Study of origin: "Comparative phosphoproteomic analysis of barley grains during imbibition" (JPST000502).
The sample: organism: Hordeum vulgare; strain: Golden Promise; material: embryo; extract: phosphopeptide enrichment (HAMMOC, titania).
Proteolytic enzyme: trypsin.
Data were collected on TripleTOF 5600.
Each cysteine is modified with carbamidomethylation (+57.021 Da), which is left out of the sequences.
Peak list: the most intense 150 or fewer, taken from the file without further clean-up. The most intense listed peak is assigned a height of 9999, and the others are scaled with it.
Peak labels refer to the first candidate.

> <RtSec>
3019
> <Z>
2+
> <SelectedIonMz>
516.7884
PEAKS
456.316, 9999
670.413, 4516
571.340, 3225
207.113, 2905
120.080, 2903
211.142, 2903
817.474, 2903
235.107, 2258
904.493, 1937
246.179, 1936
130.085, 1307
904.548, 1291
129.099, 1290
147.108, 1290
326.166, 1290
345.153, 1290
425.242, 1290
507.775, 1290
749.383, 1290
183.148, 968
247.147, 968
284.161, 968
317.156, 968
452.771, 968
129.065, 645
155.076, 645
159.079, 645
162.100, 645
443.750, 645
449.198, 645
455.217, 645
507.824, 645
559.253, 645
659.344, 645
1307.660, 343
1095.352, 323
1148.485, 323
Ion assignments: 246.179 (y2+ +VK), 456.316 (y4+ +PL), 571.340 (y5+ +D), 670.413 (y6+ +V), 817.474 (y7+ +F), 129.065 (b2+ +GA), 129.099 (y1-H2O+), 130.085 (y1-NH3+), 443.750 (y8-H2O++), 345.153 (b4-H2O+), 507.775 (prec-H2O++), 183.148 (int PL-CO), 207.113 (int SF-CO), 211.142 (int PL), 235.107 (int SF), 326.166 (int DPL), 449.198 (int SFVD), 120.080 (F immonium)
Assignment: GASFVDPLVK
Confidence: confident
Close rivals: none in contention
Modified residues: none | Molecular formula: C48H77N11O14 | Theoretical neutral mass: 1031.5651 Da | Explained intensity: 72% | Residues whose order the peaks leave open: G1-A2, P7-L8, V9-K10